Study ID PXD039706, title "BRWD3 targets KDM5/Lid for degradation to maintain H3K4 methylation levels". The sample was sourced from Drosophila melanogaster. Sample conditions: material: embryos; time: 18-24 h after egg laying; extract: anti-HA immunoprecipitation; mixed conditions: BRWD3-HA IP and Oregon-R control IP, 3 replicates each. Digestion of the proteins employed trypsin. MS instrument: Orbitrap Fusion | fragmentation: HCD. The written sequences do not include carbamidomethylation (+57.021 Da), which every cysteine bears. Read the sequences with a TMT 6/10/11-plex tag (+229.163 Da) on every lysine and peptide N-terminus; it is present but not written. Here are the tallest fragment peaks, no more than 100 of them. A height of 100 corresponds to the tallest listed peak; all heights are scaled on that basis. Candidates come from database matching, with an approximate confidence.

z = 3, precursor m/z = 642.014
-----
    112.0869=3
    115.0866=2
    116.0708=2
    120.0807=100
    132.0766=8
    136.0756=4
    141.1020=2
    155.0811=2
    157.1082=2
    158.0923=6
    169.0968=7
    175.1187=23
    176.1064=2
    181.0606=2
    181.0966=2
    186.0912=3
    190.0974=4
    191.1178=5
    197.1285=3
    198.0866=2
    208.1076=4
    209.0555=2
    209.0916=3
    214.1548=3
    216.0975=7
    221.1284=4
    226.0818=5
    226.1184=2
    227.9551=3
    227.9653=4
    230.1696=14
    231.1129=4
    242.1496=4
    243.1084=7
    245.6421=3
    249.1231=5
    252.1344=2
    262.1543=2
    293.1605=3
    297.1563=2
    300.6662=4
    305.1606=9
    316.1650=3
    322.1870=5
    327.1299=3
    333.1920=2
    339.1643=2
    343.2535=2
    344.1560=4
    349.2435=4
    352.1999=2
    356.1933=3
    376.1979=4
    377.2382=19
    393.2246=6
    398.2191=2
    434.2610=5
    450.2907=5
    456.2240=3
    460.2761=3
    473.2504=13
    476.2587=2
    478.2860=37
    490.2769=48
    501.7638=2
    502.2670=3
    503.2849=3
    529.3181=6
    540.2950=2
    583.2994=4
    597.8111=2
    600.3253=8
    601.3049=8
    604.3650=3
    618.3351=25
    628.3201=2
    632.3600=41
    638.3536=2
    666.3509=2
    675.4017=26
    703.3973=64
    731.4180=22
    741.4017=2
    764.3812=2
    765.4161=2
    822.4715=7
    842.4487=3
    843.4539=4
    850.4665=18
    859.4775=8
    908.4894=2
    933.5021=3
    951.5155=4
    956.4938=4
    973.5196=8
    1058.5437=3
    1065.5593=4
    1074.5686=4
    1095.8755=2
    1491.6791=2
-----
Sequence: FTPGAFTNQIQPAFR
Reliability: very high
Modifications: only the fixed ones
Calculated monoisotopic mass: 1923.0206 Da
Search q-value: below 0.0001
Order not fixed by the main ion series: P3-G4
Matched peaks:
y1: 175.1187
y2: 322.1870
y3: 393.2246
y4: 490.2769
y4++: 245.6421
y5: 618.3351
y6: 731.4180
y7: 859.4775
y8: 973.5196
y9: 1074.5686
b1: 377.2382
b2: 478.2860
b4: 632.3600
b5: 703.3973
b6: 850.4665
b7: 951.5155
b8: 1065.5593
y1-H2O: 157.1082
y1-NH3: 158.0923
y2-NH3: 305.1606
y3-NH3: 376.1979
y4-NH3: 473.2504
y5-NH3: 601.3049
y7-NH3: 842.4487
y8-NH3: 956.4938
y12-H2O++: 666.3509
b2-H2O: 460.2761
b7-H2O: 933.5021
a1: 349.2435
a2: 450.2907
a4: 604.3650
a5: 675.4017
a6: 822.4715
int(PA-CO): 141.1020
int(PG): 155.0811
int(PA): 169.0968
int(TN-H2O): 198.0866
int(QI-CO): 214.1548
int(TN): 216.0975
int(FT-CO): 221.1284
int(QP): 226.1184
int(FT-H2O): 231.1129
int(QI): 242.1496
int(NQ): 243.1084
int(FT): 249.1231
int(QPA): 297.1563
int(PAF): 316.1650
int(TNQ): 344.1560
int(NQI): 356.1933
imm(R-NH3): 112.0869
imm(F): 120.0807
intact tag: 230.1696